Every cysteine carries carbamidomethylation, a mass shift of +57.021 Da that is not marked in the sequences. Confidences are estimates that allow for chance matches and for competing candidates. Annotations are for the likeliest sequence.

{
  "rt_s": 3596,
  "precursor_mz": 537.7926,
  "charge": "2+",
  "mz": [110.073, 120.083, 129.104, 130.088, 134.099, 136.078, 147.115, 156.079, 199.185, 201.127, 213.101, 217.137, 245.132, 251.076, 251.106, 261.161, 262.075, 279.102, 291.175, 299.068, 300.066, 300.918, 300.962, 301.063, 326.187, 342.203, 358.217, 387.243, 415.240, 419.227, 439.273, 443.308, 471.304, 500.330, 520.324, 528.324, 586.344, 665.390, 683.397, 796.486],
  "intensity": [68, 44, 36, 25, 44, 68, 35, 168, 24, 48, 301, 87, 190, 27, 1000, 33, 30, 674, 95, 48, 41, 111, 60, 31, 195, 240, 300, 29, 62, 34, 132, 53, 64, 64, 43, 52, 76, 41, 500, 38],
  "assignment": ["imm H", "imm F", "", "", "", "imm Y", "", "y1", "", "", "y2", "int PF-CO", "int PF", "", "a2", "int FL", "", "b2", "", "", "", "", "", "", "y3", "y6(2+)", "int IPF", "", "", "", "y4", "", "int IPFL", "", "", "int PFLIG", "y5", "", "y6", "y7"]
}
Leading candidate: DYIPFLIGH (99%)
Mods: none
Precursor mass error: +14.9 ppm
Backbone bonds with an ion: 7 of 8
Protein match: Protein DltD (dltD, A0A291KH91)
Position in protein: 91-99
Measured neutral mass: 1073.571 Da
Specificity: one end was not made by the enzyme
Order not shown by the fragments: D1-Y2

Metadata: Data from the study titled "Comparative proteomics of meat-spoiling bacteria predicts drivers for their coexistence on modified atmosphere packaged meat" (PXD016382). The sample: material: bacterial cells; medium: meat simulation medium; time: exponential growth phase. enzyme=trypsin. The measurements used Q Exactive HF-X as the mass spectrometer and HCD for fragmentation.